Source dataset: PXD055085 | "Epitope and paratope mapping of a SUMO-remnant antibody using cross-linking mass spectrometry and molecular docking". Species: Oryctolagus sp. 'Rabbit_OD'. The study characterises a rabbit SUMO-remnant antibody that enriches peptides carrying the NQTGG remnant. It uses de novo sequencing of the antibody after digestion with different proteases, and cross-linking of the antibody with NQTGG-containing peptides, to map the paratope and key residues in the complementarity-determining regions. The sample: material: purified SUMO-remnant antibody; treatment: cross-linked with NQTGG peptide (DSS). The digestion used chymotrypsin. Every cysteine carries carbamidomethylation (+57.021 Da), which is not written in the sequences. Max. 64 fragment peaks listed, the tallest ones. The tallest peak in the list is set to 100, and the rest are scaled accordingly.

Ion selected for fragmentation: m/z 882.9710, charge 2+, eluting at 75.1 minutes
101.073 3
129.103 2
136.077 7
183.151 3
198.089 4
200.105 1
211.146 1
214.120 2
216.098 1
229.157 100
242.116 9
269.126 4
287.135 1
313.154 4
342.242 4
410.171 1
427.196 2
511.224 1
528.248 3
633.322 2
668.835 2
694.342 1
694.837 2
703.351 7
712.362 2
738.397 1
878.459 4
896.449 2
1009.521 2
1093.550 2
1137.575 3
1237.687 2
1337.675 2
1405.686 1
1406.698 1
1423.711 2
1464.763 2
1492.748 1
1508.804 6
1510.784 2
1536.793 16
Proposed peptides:
  (+26.02)-TNANTPDRLQQASLPL, likely, 75%
Observed mass: 1763.927 Da
Explained peaks:
229.157 y2
1536.793 b14
242.116 b2
703.351 b13-H2O(2+)
1508.804 a14
269.126 int(ANT-H2O)
198.089 int(NT-H2O)
313.154 b3
342.242 y3
1137.575 b10
528.248 b5
101.073 imm(Q)
427.196 b4
1423.711 b13
668.835 b12(2+)
633.322 b11(2+)
1009.521 b9
1237.687 y11
214.120 a2
712.362 b13(2+)
738.397 int(PDRLQQ)
211.146 y2-H2O
1406.698 b13-NH3
1405.686 b13-H2O
511.224 b5-NH3
410.171 b4-NH3
200.105 int(QA)
216.098 int(NT)
287.135 int(ANT)